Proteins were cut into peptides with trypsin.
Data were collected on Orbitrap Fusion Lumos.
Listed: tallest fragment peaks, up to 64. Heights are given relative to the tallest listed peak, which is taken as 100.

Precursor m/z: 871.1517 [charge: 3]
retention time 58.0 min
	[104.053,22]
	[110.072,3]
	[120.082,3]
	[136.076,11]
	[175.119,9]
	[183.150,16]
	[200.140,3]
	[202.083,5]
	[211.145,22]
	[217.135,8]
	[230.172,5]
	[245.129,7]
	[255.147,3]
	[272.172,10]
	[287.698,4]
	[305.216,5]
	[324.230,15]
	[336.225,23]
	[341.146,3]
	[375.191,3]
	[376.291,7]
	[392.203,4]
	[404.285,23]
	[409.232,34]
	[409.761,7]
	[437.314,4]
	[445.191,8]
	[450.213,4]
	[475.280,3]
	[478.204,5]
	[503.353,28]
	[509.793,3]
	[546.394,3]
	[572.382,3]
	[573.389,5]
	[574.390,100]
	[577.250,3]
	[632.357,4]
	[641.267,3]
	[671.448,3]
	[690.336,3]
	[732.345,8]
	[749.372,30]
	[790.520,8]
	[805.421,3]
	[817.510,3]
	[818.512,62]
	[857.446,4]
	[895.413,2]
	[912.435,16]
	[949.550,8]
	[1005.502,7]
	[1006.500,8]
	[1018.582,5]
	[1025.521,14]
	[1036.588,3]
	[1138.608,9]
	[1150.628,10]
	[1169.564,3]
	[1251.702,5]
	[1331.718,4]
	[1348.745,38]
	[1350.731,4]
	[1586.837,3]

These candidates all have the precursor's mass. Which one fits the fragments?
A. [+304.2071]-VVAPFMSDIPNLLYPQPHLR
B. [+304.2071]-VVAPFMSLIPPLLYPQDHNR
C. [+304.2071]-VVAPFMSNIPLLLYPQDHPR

Option C, [+304.2071]-VVAPFMSNIPLLLYPQDHPR.

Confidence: confident
Fragment matches: y1 +R = 175.119, y2 +P = 272.172, y3 +H = 409.232, y6 +PQD = 749.372, y6(2+) = 375.191, y7 +Y = 912.435, y8 +L = 1025.521, y9 +L = 1138.608, y10 +L = 1251.702, y11 +P = 1348.745, b1 +[+304.2071]-V = 404.285, b2 +V = 503.353, b3 +A = 574.390, b4 +P = 671.448, b5 +F = 818.512, b6 +M = 949.550, b7 +S = 1036.588, b8 +N = 1150.628, y2-NH3 = 255.147, y3-NH3 = 392.203, y6-NH3 = 732.345, y7-NH3 = 895.413, y11-NH3 = 1331.718, b7-H2O = 1018.582, a1 = 376.291, a3 = 546.394, a5 = 790.520, int. IP-CO = 183.150, int. SN = 202.083, int. IP = 211.145, int. PF-CO = 217.135, int. PF = 245.129, int. IPL = 324.230, int. PQD = 341.146, int. IPLL = 437.314, int. PQDH = 478.204, int. PFMSN = 577.250, imm(M) = 104.053, imm(H) = 110.072, imm(F) = 120.082, imm(Y) = 136.076, cleaved tag = 305.216